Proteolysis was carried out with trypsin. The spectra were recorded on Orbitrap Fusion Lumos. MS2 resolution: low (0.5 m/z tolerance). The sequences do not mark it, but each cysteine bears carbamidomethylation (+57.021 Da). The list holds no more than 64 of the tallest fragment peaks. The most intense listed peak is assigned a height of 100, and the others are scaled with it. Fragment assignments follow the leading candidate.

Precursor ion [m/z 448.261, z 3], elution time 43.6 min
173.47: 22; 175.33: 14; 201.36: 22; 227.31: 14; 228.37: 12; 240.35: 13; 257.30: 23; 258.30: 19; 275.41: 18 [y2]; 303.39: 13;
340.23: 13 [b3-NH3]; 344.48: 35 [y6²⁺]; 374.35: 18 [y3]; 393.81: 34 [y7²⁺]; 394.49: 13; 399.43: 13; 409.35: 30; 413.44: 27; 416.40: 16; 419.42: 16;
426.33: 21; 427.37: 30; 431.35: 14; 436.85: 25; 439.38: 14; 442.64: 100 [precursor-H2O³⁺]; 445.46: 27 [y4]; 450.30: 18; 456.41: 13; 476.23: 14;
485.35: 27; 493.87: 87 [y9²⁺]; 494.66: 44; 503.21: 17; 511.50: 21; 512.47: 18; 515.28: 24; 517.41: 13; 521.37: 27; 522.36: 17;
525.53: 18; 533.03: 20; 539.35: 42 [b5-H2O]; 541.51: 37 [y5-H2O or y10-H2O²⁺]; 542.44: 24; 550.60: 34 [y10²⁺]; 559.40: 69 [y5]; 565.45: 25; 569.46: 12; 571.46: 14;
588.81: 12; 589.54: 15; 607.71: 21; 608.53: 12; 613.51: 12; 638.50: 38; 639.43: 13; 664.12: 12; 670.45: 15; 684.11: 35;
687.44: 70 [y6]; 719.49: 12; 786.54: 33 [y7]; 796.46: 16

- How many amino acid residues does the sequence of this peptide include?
  The peptide has 12 residues.

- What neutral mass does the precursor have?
  The calculation (m/z − 1.00728) × 3 returns 1341.761 Da.

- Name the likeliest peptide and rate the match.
  QDLSLVKNAVQK
Confidence: very high

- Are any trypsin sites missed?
  1 left uncut: after K7.

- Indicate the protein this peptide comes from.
  V-type proton ATPase subunit E 1 (ATP6V1E1, A0A6J0TB53), residues 139 to 150.

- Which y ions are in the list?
  y2, y3, y4, y5, y6, y7, y9 and y10.